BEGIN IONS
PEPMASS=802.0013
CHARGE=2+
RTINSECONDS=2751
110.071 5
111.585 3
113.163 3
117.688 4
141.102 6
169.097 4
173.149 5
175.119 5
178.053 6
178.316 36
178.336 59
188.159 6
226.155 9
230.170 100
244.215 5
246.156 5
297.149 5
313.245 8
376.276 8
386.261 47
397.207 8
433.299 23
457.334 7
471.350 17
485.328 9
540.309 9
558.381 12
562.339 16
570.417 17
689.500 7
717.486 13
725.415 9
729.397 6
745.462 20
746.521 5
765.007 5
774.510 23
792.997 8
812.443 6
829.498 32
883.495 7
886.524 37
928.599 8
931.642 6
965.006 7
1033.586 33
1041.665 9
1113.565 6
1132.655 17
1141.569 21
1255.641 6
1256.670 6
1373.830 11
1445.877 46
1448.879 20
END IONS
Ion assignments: 230.17: cleaved tag, 376.28: y1, 397.21: internal-PGIE, 433.30: y2, 471.35: b2, 562.34: y3, 570.42: b3, 717.49: b4, 745.46: y10^2, 774.51: b5, 793.00: prec-H2O^2, 829.50: y6, 886.52: y7, 1033.59: y8, 1041.67: b8, 1132.66: y9
Likeliest peptide: IK(+229.16)VFGPGIEGK(+229.16)
Match confidence: 0.99
Mods: a TMT 6/10/11-plex tag on K2 and a TMT 6/10/11-plex tag on K11
Elemental formula: C70[13C]8H129N15[15N]2O18
Share of listed intensity explained: 46%
Cleavages seen: 8 of 10
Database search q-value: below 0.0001
Protein: Filamin-B (FLNB, O75369)
Species: Homo sapiens
Precursor neutral mass: 1601.988 Da
Residues the ladder does not order: P6-I8

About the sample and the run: The sample was taken from Homo sapiens. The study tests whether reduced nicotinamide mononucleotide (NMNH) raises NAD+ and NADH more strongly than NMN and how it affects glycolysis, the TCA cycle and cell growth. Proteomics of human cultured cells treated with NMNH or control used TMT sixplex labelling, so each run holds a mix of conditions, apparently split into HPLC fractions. Sample details: material: cultured cells. Protein digestion was performed with trypsin. Spectra from Orbitrap Fusion Lumos, fragmentation method HCD.